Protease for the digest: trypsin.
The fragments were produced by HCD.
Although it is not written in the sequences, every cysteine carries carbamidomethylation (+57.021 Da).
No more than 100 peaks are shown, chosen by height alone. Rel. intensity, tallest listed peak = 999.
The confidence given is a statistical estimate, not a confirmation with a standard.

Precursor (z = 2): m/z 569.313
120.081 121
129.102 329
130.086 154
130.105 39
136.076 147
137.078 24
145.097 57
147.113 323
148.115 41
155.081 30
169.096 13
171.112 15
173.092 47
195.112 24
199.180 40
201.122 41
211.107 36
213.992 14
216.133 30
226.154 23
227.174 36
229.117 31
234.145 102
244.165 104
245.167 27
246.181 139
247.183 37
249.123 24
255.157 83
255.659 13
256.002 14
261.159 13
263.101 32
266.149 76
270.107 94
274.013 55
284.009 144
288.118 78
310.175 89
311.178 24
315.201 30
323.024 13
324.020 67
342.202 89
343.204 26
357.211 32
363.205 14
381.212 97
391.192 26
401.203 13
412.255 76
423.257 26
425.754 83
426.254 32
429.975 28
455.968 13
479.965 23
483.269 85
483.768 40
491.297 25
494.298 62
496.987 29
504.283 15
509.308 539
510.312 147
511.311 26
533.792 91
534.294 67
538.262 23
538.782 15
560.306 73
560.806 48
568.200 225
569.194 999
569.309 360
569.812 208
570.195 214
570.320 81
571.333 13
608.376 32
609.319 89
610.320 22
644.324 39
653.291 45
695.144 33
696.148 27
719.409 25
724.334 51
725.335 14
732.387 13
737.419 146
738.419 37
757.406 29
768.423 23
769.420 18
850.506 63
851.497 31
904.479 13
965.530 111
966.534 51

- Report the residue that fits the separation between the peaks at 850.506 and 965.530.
  A gap of 115.024 fits aspartate (D), residue mass 115.027.

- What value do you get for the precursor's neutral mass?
  1136.611 Da, which is the difference m/z − 1.00728 multiplied by 2.

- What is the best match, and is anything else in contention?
  ATDLKN(+0.98)LFSK [99%]

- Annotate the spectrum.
  120.081 imm. F | 129.102 y1-18 | 130.086 y1-17 | 130.105 y1-18 M+1 | 145.097 a2 | 147.113 y1 | 148.115 y1 M+1 | 155.081 b2-18 | 173.092 b2 | 201.122 internal-DL-28 | 216.133 y2-18 | 229.117 internal-DL | 234.145 y2 | 261.159 internal-LF | 270.107 b3-18 | 288.118 b3 | 357.211 internal-DLK | 363.205 y3-18 | 381.212 y3 | 401.203 b4 | 425.754 y7^2 | 426.254 y7^2 M+1 | 483.269 y8^2 | 483.768 y8^2 M+1 | 494.298 y4 | 504.283 internal-KN(+0.98)LF | 533.792 y9^2 | 534.294 y9^2 M+1 | 560.306 prec-18^2 | 560.806 prec-18^2 M+1 | 569.309 prec^2 | 569.812 prec^2 M+1 | 609.319 y5 | 610.320 y5 M+1 | 644.324 b6 | 719.409 y6-18 | 737.419 y6 | 738.419 y6 M+1 | 757.406 b7 | 850.506 y7 | 904.479 b8 | 965.530 y8 | 966.534 y8 M+1

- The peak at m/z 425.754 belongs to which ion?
  Ion y7^2 is the peak at m/z 425.754: the last 7 residues (LKNLFSK), charge 2+.

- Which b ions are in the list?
  b2, b3, b4, b6, b7 and b8.

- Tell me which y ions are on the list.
  y1, y2, y3, y4, y5, y6, y7, y8 and y9.